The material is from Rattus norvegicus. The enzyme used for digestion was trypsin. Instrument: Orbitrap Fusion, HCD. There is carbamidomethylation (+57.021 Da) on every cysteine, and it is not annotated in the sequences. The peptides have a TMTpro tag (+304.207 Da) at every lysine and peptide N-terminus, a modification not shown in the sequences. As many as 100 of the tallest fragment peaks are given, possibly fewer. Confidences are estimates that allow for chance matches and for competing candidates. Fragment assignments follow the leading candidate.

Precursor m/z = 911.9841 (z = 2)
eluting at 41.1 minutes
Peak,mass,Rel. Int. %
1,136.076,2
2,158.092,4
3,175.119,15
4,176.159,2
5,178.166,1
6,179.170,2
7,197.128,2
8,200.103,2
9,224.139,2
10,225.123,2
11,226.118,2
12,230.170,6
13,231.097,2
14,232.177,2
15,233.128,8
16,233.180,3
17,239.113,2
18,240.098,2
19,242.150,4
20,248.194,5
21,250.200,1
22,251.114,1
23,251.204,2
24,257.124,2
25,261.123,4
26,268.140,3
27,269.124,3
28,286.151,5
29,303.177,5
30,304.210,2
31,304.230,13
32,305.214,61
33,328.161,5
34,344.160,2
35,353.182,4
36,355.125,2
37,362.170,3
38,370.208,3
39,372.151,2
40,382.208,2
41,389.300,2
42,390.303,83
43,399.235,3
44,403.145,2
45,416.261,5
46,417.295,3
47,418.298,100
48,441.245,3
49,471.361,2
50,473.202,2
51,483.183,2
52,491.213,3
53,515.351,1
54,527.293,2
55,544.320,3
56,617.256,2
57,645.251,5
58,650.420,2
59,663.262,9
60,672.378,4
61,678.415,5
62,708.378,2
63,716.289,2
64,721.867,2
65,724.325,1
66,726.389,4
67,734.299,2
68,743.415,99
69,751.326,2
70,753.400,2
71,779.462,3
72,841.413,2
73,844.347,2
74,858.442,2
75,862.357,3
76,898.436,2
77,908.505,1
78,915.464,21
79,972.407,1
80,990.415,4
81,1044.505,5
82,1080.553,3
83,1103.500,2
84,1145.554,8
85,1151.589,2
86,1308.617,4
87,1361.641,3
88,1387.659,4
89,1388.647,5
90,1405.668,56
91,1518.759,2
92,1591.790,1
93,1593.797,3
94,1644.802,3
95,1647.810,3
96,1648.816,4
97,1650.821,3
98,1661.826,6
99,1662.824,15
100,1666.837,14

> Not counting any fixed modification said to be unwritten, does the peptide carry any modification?
Negative.

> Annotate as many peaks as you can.
175.119 y1 +R; 303.177 y2 +Q; 416.261 y3 +L; 544.320 y4 +Q; 672.378 y5 +Q; 743.415 y6 +A; 858.442 y7 +D; 915.464 y8 +G; 1044.505 y9 +E; 1145.554 y10 +T; 1308.617 y11 +Y; 1405.668 y12 +P; 418.298 b1 +L; 515.351 b2 +P; 678.415 b3 +Y; 779.462 b4 +T; 908.505 b5 +E; 1080.553 b7 +GD; 1151.589 b8 +A; 158.092 y1-NH3; 286.151 y2-NH3; 399.235 y3-NH3; 527.293 y4-NH3; 726.389 y6-NH3; 841.413 y7-NH3; 898.436 y8-NH3; 1387.659 y12-H2O; 1388.647 y12-NH3; 390.303 a1; 650.420 a3; 200.103 int AQ; 231.097 int TE; 233.128 int PY-CO; 242.150 int QL; 257.124 int QQ; 261.123 int PY; 328.161 int AQQ; 344.160 int PYT-H2O; 362.170 int PYT; 370.208 int QQL; 372.151 int GDAQ; 403.145 int TEGD; 441.245 int AQQL; 491.213 int PYTE; 663.262 int PYTEGD; 136.076 imm. Y; 305.214 whole tag

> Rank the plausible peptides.
* LPYTEGDAQQLQR, probability 99%

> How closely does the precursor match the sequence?
The theoretical m/z is 911.9846, which gives an error of -0.5 ppm.

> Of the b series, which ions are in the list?
b1, b2, b3, b4, b5, b7 and b8.

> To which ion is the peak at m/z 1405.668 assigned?
m/z 1405.668 is labelled y12, which refers to the last 12 residues (PYTEGDAQQLQR), charge 1+.